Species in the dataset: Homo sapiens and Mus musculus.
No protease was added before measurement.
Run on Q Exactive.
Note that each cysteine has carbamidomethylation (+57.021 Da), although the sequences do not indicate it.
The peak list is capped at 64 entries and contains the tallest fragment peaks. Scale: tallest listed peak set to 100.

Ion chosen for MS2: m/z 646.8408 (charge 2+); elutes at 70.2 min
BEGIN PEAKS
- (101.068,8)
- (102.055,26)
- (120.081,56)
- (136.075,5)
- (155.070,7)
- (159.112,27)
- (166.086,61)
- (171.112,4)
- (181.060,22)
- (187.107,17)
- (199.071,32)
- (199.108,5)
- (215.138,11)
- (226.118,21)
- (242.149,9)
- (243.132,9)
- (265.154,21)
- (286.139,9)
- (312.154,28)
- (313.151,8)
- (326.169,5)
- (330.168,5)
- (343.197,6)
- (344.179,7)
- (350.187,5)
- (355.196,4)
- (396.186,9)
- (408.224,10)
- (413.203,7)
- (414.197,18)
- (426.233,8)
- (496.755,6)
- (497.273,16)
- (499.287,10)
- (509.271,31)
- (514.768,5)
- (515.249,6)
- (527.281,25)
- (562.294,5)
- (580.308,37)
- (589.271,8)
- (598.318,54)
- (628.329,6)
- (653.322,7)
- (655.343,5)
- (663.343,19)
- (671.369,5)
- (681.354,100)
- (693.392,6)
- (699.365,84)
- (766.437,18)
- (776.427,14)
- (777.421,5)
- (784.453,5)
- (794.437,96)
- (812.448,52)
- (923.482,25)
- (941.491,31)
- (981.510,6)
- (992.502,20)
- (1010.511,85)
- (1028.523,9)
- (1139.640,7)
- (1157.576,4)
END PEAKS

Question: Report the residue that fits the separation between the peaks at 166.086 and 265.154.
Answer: A gap of 99.068 fits valine (V), residue mass 99.068.

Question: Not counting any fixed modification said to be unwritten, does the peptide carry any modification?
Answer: No.

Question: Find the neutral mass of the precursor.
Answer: Mass (neutral) 1291.667 Da, computed as (m/z − 1.00728) × 2.

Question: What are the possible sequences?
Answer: TPQSLATLESVF
Certainty: very strong

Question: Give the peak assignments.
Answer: 102.06 is E immonium; 120.08 is F immonium; 159.11 is internal SV-CO; 166.09 is y1; 171.11 is a2; 187.11 is internal SV; 199.11 is b2; 215.14 is internal TL; 226.12 is internal PQ; 243.13 is internal LE; 265.15 is y2; 312.15 is internal LES-H2O; 313.15 is internal PQS; 326.17 is internal TLE-H2O; 330.17 is internal LES; 344.18 is internal TLE; 396.19 is b4-H2O; 414.20 is b4; 426.23 is internal PQSL; 497.27 is internal PQSLA; 499.29 is a5; 509.27 is b5-H2O; 527.28 is b5; 580.31 is b6-H2O; 598.32 is b6; 671.37 is a7; 681.35 is b7-H2O; 699.37 is b7; 784.45 is a8; 794.44 is b8-H2O; 812.45 is b8; 923.48 is b9-H2O; 941.49 is b9; 1010.51 is b10-H2O; 1028.52 is b10

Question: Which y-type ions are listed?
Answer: y1 and y2.

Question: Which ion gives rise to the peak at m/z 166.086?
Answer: The signal at m/z 166.086 is annotated y1: the last residue (F), charge 1+.